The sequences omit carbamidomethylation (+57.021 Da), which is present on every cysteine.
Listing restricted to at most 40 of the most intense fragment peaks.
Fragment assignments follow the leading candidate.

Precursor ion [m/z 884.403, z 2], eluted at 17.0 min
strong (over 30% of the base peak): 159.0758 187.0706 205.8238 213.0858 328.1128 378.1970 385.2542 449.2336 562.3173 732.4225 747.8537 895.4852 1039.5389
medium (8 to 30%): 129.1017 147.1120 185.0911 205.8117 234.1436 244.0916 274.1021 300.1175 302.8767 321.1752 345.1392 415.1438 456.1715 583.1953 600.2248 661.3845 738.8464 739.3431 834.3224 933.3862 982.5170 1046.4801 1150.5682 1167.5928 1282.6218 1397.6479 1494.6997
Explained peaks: 147.1120 [y1 +K], 234.1436 [y2 +S], 321.1752 [y3 +S], 378.1970 [y4 +G], 449.2336 [y5 +A], 562.3173 [y6 +I], 661.3845 [y7 +V], 732.4225 [y8 +A], 895.4852 [y9 +Y], 982.5170 [y10 +S], 1039.5389 [y11 +G], 1167.5928 [y12 +Q], 1282.6218 [y13 +D], 1397.6479 [y14 +D], 1494.6997 [y15 +P], 747.8537 [y15++], 187.0706 [b2 +DA], 274.1021 [b3 +S], 129.1017 [y1-H2O], 1150.5682 [y12-NH3], 738.8464 [y15-H2O++], 739.3431 [y15-NH3++], 583.1953 [b6-H2O], 159.0758 [a2], 185.0911 [internal SP], 213.0858 [internal PD], 244.0916 [internal DQ], 300.1175 [internal SPD], 328.1128 [internal PDD], 415.1438 [internal SPDD], 456.1715 [internal PDDQ], 600.2248 [internal PDDQGS]
Proposed sequence: DASPDDQGSYAVIAGSSK
How sure: 0.99
Alternatives: none close
Mods: none; Formula: C73H114N20O31; Protein match: Myosin-binding protein C, cardiac-type (Mybpc3, O70468); Precursor neutral mass: 1766.791 Da; Residues the ladder does not order: D1-A2

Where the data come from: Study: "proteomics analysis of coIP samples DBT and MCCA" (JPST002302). Sample source (organism): Mus musculus. Sample details: genotype: wild type; treatment: anti-DBT antibody pull-down. The peptides result from digestion with trypsin. Instrument and fragmentation method: Q Exactive, HCD.